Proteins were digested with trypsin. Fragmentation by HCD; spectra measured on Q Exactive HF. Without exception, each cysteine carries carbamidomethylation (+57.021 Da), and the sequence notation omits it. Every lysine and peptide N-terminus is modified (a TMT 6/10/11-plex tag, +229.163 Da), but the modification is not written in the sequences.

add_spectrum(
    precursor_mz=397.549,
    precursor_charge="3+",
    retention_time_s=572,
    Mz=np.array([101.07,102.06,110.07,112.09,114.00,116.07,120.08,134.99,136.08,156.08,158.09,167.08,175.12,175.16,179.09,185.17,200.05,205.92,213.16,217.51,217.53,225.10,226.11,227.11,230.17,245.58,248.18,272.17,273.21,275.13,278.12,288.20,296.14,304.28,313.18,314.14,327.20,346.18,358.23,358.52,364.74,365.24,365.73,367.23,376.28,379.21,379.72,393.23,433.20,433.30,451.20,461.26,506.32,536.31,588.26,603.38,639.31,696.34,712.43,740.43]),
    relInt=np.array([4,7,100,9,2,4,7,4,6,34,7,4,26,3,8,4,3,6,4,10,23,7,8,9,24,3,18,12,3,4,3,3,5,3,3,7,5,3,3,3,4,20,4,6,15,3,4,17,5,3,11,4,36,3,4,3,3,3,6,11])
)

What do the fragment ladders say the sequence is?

Since the precursor at m/z 397.549 has charge 3+, its neutral mass is 1189.625 Da.

y ladder (C-terminus first), start = water + proton (19.018):
y1 156.08: +137.06 = H
y2 227.11: +71.03 = A
y3 314.14: +87.03 = S
y4 451.20: +137.06 = H
y5 588.26: +137.06 = H
Step from the final y ion to the whole peptide (MH+): 602.37 = unidentified residues

b series, read from the N-terminus, starting from a proton (1.007):
b1 393.23: +392.22 = Y with the terminal +229.16
b2 506.32: +113.09 = L/I
b3 603.38: +97.06 = P
b4 740.43: +137.05 = H

Calculated mass 1189.620 Da; matched peptide YLPHHSAH. The mass differences alone cannot distinguish L from I.

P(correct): 99%
Fragment assignments: y1 (156.08); y2 (227.11); y3 (314.14); y4 (451.20); y4++ (226.11); y5 (588.26); b1 (393.23); b2 (506.32); b3 (603.38); b4 (740.43); y3-H2O (296.14); y4-H2O (433.20); a1 (365.24); a4 (712.43); internal HS (225.10); internal HH (275.13); Imm-H (110.07); Imm-Y (136.08); tag ion (230.17)